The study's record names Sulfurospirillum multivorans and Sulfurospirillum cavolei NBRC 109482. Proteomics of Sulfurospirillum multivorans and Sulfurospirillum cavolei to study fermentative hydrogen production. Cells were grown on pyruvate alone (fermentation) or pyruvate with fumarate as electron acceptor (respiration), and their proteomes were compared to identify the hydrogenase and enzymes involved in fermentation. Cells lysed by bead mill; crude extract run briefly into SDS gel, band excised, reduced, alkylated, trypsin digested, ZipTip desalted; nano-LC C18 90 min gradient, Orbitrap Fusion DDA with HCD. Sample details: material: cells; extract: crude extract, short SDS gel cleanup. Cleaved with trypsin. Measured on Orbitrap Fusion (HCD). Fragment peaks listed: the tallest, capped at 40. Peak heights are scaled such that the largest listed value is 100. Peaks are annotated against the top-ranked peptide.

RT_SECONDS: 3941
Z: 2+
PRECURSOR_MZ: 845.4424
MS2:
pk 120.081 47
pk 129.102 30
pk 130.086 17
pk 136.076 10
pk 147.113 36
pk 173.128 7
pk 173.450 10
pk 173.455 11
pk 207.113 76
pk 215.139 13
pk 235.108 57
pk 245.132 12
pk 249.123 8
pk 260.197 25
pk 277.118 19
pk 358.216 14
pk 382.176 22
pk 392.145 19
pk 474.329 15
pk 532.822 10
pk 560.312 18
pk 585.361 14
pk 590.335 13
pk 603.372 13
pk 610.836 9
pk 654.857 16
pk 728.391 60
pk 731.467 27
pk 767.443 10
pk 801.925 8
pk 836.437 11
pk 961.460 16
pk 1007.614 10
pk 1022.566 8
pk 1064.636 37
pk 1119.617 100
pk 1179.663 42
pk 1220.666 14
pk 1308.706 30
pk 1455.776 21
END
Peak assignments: 120.08 [imm. F], 129.10 [y1-H2O], 130.09 [y1-NH3], 136.08 [imm. Y], 147.11 [y1], 207.11 [a2], 215.14 [int. TL], 235.11 [b2], 249.12 [int. FE-CO], 260.20 [y2], 277.12 [int. FE], 382.18 [b3], 392.15 [int. FED], 474.33 [y4], 532.82 [y9(2+)], 585.36 [y5-H2O], 590.34 [y10(2+)], 603.37 [y5], 654.86 [y11(2+)], 728.39 [y12(2+)], 731.47 [y6], 801.93 [y13(2+)], 836.44 [parent-H2O(2+)], 1007.61 [y8], 1064.64 [y9], 1179.66 [y10], 1308.71 [y11], 1455.78 [y12]
ID: SFFEDGYIKETLLK
Certainty: 99%
Modified residues: none
Elemental formula: C80H120N16O24
Calculated monoisotopic mass: 1688.8661 Da
Explained intensity: 75%
Bond coverage: 11 of 13
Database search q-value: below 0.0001
Protein match: Glucose-6-phosphate isomerase (pgi, A0AA86ALY4)
Location: 209-222
Protein's organism: Sulfurospirillum multivorans
Neutral mass: 1688.870 Da
Apparently also in the isolation window: MLLLTPGPTPVPEAVR (2+), giving 245.13 [b2], 358.22 [b3], 767.44 [y7], 1022.57 [y10], 1119.62 [y11], 1220.67 [y12]